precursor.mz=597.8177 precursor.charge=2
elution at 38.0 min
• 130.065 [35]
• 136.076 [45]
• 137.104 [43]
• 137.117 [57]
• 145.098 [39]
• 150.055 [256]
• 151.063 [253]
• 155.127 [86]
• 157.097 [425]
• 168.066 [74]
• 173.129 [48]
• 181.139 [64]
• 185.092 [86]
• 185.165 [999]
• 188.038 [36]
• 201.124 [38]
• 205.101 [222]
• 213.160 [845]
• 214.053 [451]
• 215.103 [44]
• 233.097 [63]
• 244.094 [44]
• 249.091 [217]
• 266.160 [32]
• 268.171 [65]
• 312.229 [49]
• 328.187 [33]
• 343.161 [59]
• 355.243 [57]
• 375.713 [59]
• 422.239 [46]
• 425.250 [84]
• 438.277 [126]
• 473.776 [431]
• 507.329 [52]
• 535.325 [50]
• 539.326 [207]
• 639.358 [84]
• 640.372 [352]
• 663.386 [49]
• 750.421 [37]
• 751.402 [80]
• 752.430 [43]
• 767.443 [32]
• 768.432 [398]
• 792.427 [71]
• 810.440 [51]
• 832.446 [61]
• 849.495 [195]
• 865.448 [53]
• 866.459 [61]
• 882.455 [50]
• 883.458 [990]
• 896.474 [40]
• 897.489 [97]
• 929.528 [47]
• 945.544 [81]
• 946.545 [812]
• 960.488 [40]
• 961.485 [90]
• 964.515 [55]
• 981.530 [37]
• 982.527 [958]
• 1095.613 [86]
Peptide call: TM[+15.9949]PPINLQEK[+8.0142]
ID confidence: 99%
Precursor mass error: +0.2 ppm; Share of listed intensity explained: 19%; Bonds covered: 4 of 9; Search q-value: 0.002; Precursor neutral mass: 1193.621 Da; Order not shown by the fragments: T1-M2, P4-I5, N6-E9
Annotation: 137.117 y1-H2O, 155.127 y1, 185.092 b2-CH4SO, 249.091 b2, 266.160 y2-H2O, 425.250 y7^2, 473.776 y8^2, 639.358 y5, 849.495 y7, 946.545 y8

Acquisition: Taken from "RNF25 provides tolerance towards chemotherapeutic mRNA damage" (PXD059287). Species of origin: Homo sapiens. Conditions of this sample: strain: HAP1; material: cells; dose: 5 µM; time: 4 hours; extract: diGly (ubiquitin remnant) peptide enrichment. Digestion: trypsin. Spectra from Q Exactive Plus, fragmentation method HCD.